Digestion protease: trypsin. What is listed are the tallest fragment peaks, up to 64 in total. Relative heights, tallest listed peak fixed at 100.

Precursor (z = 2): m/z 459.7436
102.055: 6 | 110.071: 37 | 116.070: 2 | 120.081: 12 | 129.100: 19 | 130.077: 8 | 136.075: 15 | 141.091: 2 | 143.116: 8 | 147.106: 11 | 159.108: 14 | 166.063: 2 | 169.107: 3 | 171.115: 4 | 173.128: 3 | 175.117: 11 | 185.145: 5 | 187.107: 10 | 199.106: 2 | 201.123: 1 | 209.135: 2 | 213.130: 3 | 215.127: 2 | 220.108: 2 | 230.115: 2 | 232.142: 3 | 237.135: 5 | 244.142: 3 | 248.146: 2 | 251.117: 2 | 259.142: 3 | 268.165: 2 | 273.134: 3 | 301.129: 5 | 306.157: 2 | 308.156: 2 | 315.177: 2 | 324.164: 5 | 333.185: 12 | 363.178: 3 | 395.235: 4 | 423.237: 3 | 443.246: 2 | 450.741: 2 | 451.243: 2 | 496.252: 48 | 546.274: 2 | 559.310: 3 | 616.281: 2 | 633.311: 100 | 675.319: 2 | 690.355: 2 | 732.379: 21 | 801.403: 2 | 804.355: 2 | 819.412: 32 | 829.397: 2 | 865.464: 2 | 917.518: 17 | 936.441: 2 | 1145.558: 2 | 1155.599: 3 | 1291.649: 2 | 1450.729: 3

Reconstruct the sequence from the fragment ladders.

The precursor at m/z 459.7436 with charge 2+ has a neutral mass of 917.473 Da.

Here is the y series, read from the C-terminus and starting from water plus a proton (19.018):
y1 175.117: +156.099 = R
y2 232.142: +57.025 = G
y3 333.185: +101.043 = T
y4 496.252: +163.067 = Y
y5 633.311: +137.059 = H
y6 732.379: +99.068 = V
y7 819.412: +87.033 = S
The last y ion falls 99.07 short of MH+, which corresponds to V

Take a proton (1.007) as the start and read the b series from the N-terminus:
b2 187.107: +186.100 = a gap that could be S + V
b4 423.237: +236.130 = a gap that could be H + V

We match the spectrum to VSVHYTGR, calculated mass 917.472 Da.

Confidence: confident, 99%
Peak identities: Imm-H 110.071, Imm-Y 136.075, y_1+ 175.117, b_2+ 187.107, y_2+ 232.142, internal VH 237.135, b_3-H2O+ 268.165, internal HY-CO 273.134, internal HY 301.129, internal SVH-H2O 306.157, y_5-H2O++ 308.156, y_3-H2O+ 315.177, internal SVH 324.164, y_3+ 333.185, b_4+ 423.237, precursor-H2O++ 450.741, precursor-H2O++ 13C 451.243, y_4+ 496.252, y_5-NH3+ 616.281, y_5+ 633.311, y_6+ 732.379, y_7-H2O+ 801.403, y_7+ 819.412